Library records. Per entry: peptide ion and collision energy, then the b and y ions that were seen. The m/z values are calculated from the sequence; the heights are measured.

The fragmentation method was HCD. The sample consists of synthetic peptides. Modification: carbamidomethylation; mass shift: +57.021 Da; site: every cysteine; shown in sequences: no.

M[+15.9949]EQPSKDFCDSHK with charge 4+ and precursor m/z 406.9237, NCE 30
142.589 10 y_2(2+)
147.113 64 y_1
186.106 88 y_3(2+)
216.092 6 y_5(3+)
243.619 11 y_4(2+)
277.085 12 b_2
284.172 38 y_2
323.634 22 y_5(2+)
346.155 6 y_8(3+)
371.204 54 y_3
375.166 22 y_9(3+)
397.169 37 y_6(2+)
405.144 8 b_3
407.517 77 y_10(3+)
454.682 25 y_7(2+)
486.231 100 y_4
518.729 71 y_8(2+)
562.245 61 y_9(2+)
610.772 60 y_10(2+)
646.261 67 y_5
793.330 22 y_6
908.357 32 y_7

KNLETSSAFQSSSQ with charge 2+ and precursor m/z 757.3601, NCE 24
147.076 88 y_1
234.108 100 y_2
243.145 5 b_2
321.140 36 y_3
356.229 6 b_3
408.173 51 y_4
485.272 24 b_4
489.748 7 b_9(2+)
536.231 41 y_5
553.777 19 b_10(2+)
586.320 19 b_5
597.293 15 b_11(2+)
673.352 16 b_6
683.299 32 y_6
684.326 11 b_13(2+)
754.337 10 y_7
760.384 14 b_7
831.421 52 b_8
841.369 8 y_8
928.401 11 y_9
978.489 40 b_9
1029.448 15 y_10
1106.548 64 b_10
1193.580 30 b_11
1280.612 36 b_12
1367.644 25 b_13

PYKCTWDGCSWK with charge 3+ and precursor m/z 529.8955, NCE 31
147.113 23 y_1
261.123 12 b_2
290.631 2 y_4(2+)
319.142 1 y_5(2+)
325.652 5 b_5(2+)
333.192 16 y_2
376.655 1 y_6(2+)
389.218 7 b_3
418.692 15 b_6(2+)
420.224 19 y_3
469.695 1 y_7(2+)
476.205 20 b_7(2+)
549.249 6 b_4
580.255 12 y_4
584.731 1 b_9(2+)
600.234 2 y_9(2+)
628.247 2 b_10(2+)
637.276 78 y_5
650.297 8 b_5
664.282 27 y_10(2+)
721.287 2 b_11(2+)
745.813 39 y_11(2+)
752.303 100 y_6
836.376 4 b_6
938.383 19 y_7
951.403 2 b_7
1008.424 1 b_8
1039.430 10 y_8
1199.461 18 y_9
1255.487 2 b_10

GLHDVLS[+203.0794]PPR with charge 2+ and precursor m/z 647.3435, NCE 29
175.119 17 y_1
308.172 62 b_3
369.224 70 y_3
423.199 48 b_4
522.267 55 b_5
562.291 83 y_8(2+)
635.351 20 b_6
772.420 62 y_5
871.488 21 y_6
986.515 100 y_7